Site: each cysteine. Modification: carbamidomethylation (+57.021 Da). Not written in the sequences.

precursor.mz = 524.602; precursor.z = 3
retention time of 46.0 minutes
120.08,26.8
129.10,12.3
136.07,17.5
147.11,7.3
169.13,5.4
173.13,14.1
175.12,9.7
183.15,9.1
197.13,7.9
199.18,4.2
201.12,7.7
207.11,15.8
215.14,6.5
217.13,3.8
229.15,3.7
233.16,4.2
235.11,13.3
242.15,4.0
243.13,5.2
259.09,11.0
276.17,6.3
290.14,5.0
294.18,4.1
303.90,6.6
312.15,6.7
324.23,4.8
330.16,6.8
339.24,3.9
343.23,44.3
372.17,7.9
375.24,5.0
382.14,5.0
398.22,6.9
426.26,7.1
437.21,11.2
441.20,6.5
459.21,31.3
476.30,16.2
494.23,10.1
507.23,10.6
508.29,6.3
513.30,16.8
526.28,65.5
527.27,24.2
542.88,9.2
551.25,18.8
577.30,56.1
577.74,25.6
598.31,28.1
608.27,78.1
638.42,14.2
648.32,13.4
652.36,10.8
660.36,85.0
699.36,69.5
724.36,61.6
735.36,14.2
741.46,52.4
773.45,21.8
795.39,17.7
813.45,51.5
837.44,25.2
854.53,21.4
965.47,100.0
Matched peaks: 147.11 is y1+ +K, 343.23 is y3+ +PV, 577.30 is y5+ +SM[Oxidation], 724.36 is y6+ +F, 837.44 is y7+ +L, 201.12 is b2+ +SL, 330.16 is b3+ +E, 459.21 is b4+ +E, 735.36 is b6+ +IY, 129.10 is y1-H2O+, 229.15 is y2-NH3+, 513.30 is y5-CH4SO+, 660.36 is y6-CH4SO+, 773.45 is y7-CH4SO+, 312.15 is b3-H2O+, 441.20 is b4-H2O+, 173.13 is a2+, 372.17 is internal LEE, 382.14 is internal FSM[Oxidation], 120.08 is imm. F, 136.07 is imm. Y
Possible identities:
  SLEEIYLFSM[Oxidation]PVK, probability 0.99
Calculated monoisotopic mass: 1570.7953 Da; Explained intensity: 37%; Cleavages seen: 8 of 12

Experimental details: Sample from Polytomella sp. SAG 198.80. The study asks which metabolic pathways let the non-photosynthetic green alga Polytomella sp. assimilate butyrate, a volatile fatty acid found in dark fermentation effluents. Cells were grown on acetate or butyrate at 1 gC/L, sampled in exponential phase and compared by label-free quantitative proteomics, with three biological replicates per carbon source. The sample: strain: SAG 198.80; material: cells; medium: HAP medium with acetate (1 gC/L); time: exponential growth phase. Peptides were generated by digestion with trypsin. MS instrument: Q Exactive HF.